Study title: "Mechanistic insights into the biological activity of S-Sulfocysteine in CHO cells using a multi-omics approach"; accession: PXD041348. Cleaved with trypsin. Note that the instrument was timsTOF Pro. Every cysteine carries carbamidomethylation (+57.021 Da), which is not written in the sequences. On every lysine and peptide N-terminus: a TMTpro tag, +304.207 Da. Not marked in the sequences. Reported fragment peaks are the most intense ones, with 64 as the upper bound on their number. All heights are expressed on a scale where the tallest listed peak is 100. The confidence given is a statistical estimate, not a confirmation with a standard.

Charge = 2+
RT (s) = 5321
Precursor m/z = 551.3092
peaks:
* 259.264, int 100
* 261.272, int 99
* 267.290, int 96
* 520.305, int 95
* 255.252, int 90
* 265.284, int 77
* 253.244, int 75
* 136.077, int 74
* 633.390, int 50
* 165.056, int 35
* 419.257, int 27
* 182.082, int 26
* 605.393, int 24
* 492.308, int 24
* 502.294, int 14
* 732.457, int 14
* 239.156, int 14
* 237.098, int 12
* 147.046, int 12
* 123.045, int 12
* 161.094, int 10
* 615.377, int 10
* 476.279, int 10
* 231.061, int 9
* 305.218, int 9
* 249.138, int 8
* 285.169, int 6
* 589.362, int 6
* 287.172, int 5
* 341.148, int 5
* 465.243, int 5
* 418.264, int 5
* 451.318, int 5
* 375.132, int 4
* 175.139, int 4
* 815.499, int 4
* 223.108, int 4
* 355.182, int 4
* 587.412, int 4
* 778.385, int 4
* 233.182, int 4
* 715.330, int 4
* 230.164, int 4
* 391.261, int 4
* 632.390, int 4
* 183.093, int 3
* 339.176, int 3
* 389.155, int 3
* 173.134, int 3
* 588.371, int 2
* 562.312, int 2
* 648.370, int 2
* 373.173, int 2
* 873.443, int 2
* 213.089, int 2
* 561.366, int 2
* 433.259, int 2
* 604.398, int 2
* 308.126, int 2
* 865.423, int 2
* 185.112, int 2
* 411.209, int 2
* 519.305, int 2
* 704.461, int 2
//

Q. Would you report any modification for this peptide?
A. None.

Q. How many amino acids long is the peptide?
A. 7 residues.

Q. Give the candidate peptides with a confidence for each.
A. NTIVTSY, 0.95

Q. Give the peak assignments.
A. b2 (520.305); immonium Y (136.077); b3 (633.390); b1 (419.257); y1 (182.082); a3 (605.393); a2 (492.308); b2-H2O (502.294); b4 (732.457); b3-H2O (615.377); b5-H2O (815.499); a1 (391.261); a4 (704.461)